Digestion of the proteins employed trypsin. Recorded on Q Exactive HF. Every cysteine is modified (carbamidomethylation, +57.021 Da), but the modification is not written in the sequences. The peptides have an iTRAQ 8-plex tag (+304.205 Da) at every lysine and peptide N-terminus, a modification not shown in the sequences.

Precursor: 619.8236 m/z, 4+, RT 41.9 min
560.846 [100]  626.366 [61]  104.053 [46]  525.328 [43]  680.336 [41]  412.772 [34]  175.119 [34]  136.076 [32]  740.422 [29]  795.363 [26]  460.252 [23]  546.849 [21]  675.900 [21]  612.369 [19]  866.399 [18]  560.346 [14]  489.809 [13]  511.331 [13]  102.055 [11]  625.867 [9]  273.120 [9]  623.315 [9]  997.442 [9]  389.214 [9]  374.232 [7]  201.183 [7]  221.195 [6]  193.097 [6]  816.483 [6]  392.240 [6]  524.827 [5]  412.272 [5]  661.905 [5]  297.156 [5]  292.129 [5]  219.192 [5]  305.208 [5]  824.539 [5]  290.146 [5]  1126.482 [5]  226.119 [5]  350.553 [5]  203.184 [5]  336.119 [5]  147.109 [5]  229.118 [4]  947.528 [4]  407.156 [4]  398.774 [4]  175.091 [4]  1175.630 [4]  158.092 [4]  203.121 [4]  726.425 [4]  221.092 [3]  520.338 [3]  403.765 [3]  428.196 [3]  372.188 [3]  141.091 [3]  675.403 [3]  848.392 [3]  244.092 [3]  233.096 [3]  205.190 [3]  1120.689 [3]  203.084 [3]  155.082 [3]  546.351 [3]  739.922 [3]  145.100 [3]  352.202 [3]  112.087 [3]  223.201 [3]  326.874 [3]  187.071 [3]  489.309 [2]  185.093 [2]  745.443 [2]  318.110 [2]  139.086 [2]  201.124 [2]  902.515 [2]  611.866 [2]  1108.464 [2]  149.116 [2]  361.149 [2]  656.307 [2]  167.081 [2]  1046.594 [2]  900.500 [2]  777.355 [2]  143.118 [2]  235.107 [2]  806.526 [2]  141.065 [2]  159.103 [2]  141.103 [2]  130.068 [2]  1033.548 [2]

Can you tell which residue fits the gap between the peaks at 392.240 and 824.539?
Spacing 432.299 -> lysine (K) with an iTRAQ 8-plex tag, residue mass 432.300.

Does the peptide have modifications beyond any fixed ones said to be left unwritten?
No.

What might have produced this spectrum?
SKPGAAMVEMADGYAVDR, probability 99%

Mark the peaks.
102.055: immonium E | 104.053: immonium M | 112.087: immonium R-NH3 | 136.076: immonium Y | 155.082: int(PG) | 158.092: y1-NH3 | 175.091: int(AM-CO) | 175.119: y1 | 187.071: int(AD) | 193.097: int(GY-CO) | 201.124: int(VE-CO) | 203.084: int(AM) | 221.092: int(GY) | 226.119: int(PGA) | 229.118: int(VE) | 235.107: int(YA) | 244.092: int(ADG) | 273.120: y2-NH3 | 290.146: y2 | 292.129: int(GYA) | 297.156: int(PGAA) | 318.110: int(MAD) | 336.119: int(DGY) | 372.188: y3-NH3 | 389.214: y3 | 392.240: b1 | 403.765: b2-H2O++ | 407.156: int(ADGY) | 412.772: b2++ | 428.196: int(PGAAM) | 460.252: y4 | 489.809: b4++ | 525.328: b5++ | 560.846: b6++ | 623.315: y5 | 626.366: b7++ | 675.900: b8++ | 680.336: y6 | 740.422: b9++ | 777.355: y7-H2O | 795.363: y7 | 806.526: b2-H2O | 824.539: b2 | 848.392: y8-H2O | 866.399: y8 | 997.442: y9 | 1108.464: y10-H2O | 1120.689: b6 | 1126.482: y10

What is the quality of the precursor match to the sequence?
The calculated m/z equals 619.8251; accordingly, the error equals -2.4 ppm.

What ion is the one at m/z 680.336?
Peak m/z 680.336 -> y6: the last 6 residues (GYAVDR), charge 1+.

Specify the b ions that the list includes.
b1, b2, b4, b5, b6, b7, b8 and b9.